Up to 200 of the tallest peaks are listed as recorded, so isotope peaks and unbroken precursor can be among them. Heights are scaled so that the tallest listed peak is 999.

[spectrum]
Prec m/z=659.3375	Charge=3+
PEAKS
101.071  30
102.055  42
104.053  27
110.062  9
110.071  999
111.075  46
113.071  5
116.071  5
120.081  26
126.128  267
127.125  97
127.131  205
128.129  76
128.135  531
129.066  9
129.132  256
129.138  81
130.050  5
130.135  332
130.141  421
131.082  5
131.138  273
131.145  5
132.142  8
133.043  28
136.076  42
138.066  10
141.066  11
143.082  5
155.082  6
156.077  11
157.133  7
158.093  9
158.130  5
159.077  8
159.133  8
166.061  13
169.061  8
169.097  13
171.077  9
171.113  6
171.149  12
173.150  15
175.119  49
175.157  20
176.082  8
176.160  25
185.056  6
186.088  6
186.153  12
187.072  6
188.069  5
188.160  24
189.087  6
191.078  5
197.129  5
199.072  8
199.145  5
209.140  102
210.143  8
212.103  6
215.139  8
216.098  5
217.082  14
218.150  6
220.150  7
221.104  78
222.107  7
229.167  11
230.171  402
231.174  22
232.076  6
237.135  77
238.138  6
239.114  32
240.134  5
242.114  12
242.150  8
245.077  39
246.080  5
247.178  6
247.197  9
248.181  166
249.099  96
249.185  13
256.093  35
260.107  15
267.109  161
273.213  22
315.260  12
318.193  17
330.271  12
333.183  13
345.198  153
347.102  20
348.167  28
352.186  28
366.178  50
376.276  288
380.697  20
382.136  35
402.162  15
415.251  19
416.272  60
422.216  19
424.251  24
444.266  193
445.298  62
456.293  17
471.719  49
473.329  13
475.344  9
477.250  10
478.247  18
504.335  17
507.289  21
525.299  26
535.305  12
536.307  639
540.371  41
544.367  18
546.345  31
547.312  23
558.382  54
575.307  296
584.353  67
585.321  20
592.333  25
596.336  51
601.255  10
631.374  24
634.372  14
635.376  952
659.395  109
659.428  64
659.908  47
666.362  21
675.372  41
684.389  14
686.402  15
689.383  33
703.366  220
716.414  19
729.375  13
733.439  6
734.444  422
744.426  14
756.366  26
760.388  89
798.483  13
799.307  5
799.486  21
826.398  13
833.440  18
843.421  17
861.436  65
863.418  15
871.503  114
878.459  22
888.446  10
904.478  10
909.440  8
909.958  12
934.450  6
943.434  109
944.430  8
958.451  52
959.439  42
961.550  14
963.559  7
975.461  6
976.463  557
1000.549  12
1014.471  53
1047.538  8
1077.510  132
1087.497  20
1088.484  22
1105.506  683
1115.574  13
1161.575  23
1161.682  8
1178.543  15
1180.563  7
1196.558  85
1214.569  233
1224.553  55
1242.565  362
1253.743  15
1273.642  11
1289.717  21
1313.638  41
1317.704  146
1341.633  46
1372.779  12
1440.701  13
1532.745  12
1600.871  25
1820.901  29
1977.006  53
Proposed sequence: [TMT6plex]-DVMQGTDEHVVC[Carbamidomethyl]K[TMT6plex]
Match probability: 0.99
Mods: a TMT 6/10/11-plex tag on the N-terminus, carbamidomethylation on C12 and a TMT 6/10/11-plex tag on K13; Chemical formula: C77[13C]8H140N20[15N]2O27S2; Theoretical neutral mass: 1974.9909 Da; Mass error: -0.1 ppm; Explained intensity: 80%; Backbone bonds with an ion: 12 of 12; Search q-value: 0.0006; Source protein: Immunoglobulin heavy constant mu (IGHM, P01871); Position in protein: 77-89; Protein's organism: Homo sapiens; Precursor neutral mass: 1974.991 Da
Labelled peaks: imm(Q) (101.071), imm(E) (102.055), imm(M) (104.053), imm(H) (110.071), imm(H) 13C (111.075), reporter (126.128), reporter (127.125), reporter (127.131), reporter (128.129), reporter (128.135), reporter (129.132), reporter (129.138), reporter (130.135), reporter (130.141), internal-GT-CO (131.082), reporter (131.138), reporter (131.145), reporter 13C (132.142), imm(C(cam)) (133.043), internal-GT-H2O (141.066), internal-QG-CO (158.093), internal-GT (159.077), internal-VV-CO (171.149), internal-QG (186.088), internal-TD-CO (189.087), internal-TD-H2O (199.072), internal-VV (199.145), internal-HV-CO (209.140), internal-HV-CO 13C (210.143), internal-TD (217.082), whole tag (230.171), whole tag 13C (231.174), internal-HV (237.135), internal-HV 13C (238.138), internal-EH-CO (239.114), internal-DE (245.077), internal-DE 13C (246.080), internal-EH-H2O (249.099), internal-MQ (260.107), internal-EH (267.109), y3^2 (318.193), b1 (345.198), internal-EHV-H2O (348.167), internal-EHV (366.178), y1 (376.276), internal-DEH (382.136), internal-QGTD (402.162), a2 (416.272), b2 (444.266), y2 (536.307), a3 (547.312), b3 (575.307), y3 (635.376), a4 (675.372), b4 (703.366), y4 (734.444), b5 (760.388), a6 (833.440), b6-H2O (843.421), b6 (861.436), y5 (871.503), b7-H2O (958.451), b7-NH3 (959.439), b7 (976.463), y6 (1000.549), a8 (1077.510), b8-H2O (1087.497), b8-NH3 (1088.484), b8 (1105.506), y7 (1115.574), a9 (1214.569), b9-H2O (1224.553), b9 (1242.565), y9 (1273.642), a10 (1313.638), b10 (1341.633), b11 (1440.701), y11 (1532.745)

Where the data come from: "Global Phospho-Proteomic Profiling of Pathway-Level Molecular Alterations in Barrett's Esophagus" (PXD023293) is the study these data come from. Sample source (organism): Homo sapiens. Enzyme used for proteolysis: trypsin. Instrument used: Q Exactive HF-X. Fragment peaks have been charge-reduced to 1+ wherever their charge could be determined.